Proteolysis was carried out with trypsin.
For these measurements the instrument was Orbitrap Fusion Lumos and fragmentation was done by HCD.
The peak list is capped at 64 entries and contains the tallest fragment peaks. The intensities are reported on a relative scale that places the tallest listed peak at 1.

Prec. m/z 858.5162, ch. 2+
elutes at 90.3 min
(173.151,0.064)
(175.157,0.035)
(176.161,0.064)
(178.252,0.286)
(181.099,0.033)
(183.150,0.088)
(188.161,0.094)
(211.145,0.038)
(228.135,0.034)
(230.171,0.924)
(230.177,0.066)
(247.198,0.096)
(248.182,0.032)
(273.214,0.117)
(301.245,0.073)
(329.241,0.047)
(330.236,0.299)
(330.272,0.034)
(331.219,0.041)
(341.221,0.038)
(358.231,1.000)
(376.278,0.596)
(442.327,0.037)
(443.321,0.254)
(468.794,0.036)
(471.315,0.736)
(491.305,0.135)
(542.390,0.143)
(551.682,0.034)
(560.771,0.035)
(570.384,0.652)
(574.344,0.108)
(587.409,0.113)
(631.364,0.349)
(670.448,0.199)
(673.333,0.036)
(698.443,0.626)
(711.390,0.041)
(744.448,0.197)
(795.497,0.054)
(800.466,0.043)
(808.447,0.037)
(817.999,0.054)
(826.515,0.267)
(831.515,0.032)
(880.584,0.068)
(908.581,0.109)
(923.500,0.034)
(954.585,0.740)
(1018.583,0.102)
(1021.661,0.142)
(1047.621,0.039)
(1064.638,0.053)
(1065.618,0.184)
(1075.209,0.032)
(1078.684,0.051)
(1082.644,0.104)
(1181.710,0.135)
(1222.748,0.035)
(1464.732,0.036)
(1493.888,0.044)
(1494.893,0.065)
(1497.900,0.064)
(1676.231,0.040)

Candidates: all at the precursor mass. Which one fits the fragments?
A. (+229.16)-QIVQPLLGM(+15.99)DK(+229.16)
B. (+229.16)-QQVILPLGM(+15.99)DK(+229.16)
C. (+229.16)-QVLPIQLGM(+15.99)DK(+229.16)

Choice A ((+229.16)-QIVQPLLGM(+15.99)DK(+229.16)). How many b and y ions match? 12 for A, 9 for B and 8 for C.

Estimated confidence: 0.99
Explained peaks: b_1 at 358.23, cleaved tag at 230.17, y_7-CH4SO at 954.59, b_2 at 471.32, b_3 at 570.38, b_4 at 698.44, y_1 at 376.28, y_4-CH4SO at 631.36, a_1 at 330.24, prec-CH4SO²⁺ at 826.52, a_2 at 443.32, a_4 at 670.45, y_5-CH4SO at 744.45, a_3 at 542.39, b_7 at 1021.66, y_9-CH4SO at 1181.71, y_2 at 491.31, b_6 at 908.58, y_3-CH4SO at 574.34, y_8-CH4SO at 1082.64, y_7 at 1018.58, PL-CO internal at 183.15, a_6 at 880.58, b_5 at 795.50, b_8 at 1078.68, PL internal at 211.15, IVQ internal at 341.22, y_5 at 808.45, VQ internal at 228.14